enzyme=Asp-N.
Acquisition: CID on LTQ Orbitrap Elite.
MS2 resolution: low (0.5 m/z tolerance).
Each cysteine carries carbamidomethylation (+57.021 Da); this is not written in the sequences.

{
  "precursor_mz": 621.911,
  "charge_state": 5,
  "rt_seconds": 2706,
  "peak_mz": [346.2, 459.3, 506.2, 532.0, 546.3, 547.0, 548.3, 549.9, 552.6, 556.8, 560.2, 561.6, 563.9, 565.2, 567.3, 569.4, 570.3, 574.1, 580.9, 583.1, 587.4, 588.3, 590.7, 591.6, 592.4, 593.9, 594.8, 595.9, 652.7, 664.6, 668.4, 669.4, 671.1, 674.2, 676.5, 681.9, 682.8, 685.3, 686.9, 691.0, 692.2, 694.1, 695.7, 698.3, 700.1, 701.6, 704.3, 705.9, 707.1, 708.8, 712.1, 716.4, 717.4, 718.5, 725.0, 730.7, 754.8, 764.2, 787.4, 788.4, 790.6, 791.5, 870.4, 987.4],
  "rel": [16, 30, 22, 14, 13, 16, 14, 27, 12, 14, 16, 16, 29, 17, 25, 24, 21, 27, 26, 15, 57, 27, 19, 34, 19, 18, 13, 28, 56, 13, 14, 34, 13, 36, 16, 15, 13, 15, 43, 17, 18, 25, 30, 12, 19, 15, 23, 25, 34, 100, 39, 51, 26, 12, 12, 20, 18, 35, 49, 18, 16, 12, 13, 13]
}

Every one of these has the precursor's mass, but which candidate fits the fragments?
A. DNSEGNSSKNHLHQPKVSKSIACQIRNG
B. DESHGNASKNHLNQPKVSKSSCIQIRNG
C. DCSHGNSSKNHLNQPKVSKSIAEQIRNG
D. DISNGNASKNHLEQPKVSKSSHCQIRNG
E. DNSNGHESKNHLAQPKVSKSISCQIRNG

C - DCSHGNSSKNHLNQPKVSKSIAEQIRNG.

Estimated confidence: 99%
Annotation: {"346.2": "y3", "459.3": "y4", "587.4": "y5", "588.3": "y5 13C", "669.4": "b12^2", "707.1": "b19^3", "712.1": "y19^3", "716.4": "y6", "717.4": "y6 13C", "764.2": "y14^2", "787.4": "y7", "788.4": "y7 13C", "790.6": "b14^2"}